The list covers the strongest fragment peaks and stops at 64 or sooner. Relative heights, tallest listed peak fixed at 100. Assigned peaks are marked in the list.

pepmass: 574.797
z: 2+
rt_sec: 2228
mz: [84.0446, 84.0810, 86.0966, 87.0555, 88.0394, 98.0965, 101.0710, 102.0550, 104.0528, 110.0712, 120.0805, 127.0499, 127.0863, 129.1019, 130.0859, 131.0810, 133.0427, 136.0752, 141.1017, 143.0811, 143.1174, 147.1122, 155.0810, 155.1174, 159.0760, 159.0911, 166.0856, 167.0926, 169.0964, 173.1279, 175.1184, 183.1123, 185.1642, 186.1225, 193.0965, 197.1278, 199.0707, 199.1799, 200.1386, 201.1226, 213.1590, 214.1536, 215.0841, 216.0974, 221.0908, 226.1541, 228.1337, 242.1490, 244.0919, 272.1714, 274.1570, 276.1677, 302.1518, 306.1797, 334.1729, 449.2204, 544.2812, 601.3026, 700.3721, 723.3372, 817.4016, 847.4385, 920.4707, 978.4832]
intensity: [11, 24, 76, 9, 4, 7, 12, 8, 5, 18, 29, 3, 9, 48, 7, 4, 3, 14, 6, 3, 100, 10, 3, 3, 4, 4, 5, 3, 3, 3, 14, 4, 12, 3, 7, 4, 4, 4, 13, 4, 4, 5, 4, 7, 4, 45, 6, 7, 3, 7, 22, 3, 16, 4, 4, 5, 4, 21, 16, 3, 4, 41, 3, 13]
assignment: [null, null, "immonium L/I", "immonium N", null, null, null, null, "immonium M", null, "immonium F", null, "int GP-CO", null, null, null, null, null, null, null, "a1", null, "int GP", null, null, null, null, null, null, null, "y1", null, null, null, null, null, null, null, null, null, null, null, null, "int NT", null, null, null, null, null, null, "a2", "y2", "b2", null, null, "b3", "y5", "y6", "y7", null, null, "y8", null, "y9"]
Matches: {"(cam)-IMFVGGPNTR": 0.80}
Precursor neutral mass: 1147.579 Da

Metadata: The protease used was trypsin. Method used for fragmentation: HCD.